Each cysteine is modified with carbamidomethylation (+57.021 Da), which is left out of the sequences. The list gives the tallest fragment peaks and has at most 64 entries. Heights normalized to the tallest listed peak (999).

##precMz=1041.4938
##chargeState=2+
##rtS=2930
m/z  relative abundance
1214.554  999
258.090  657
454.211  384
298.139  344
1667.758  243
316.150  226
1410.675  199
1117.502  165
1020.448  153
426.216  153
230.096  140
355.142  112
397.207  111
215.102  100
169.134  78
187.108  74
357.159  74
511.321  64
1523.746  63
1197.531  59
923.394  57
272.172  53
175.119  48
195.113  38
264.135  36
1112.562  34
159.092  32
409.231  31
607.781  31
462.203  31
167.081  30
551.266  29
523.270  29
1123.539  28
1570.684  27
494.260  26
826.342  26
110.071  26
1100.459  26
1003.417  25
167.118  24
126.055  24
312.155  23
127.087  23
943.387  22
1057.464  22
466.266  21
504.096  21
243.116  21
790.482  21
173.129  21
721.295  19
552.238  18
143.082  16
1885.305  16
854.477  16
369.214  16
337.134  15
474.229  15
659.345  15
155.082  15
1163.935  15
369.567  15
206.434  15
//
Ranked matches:
  DVTVPCPVPPPPPCCHPR (prob. 0.99)
Precursor error: +4.1 ppm
Order not shown by the fragments: D1-V2, P5-C6, P7-V8, P13-C15
Fragment matches: imm(H) at 110.071; int. PP-CO at 167.118; y1+ at 175.119; a2+ at 187.108; int. PP at 195.113; b2+ at 215.102; int. PC-CO at 230.096; int. PC at 258.090; y2+ at 272.172; b3-H2O+ at 298.139; b3+ at 316.150; int. PCP at 355.142; int. VPC at 357.159; b4-H2O+ at 397.207; y3+ at 409.231; int. VPCP at 454.211; b5-H2O+ at 494.260; int. PCPVP at 551.266; y4-NH3+ at 552.238; y10++ at 607.781; y6+ at 826.342; y7+ at 923.394; y8-NH3+ at 1003.417; y8+ at 1020.448; y9+ at 1117.502; y10-NH3+ at 1197.531; y10+ at 1214.554; y12+ at 1410.675; y14+ at 1667.758

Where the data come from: The sample was obtained from Homo sapiens. Sample details: clinical group: histologically normal; time: adult; material: rectum; extract: basic reversed-phase peptide fractionation; method: basic reversed-phase fractionation, LTQ Orbitrap Elite; fraction: 05. The fragments were produced by HCD.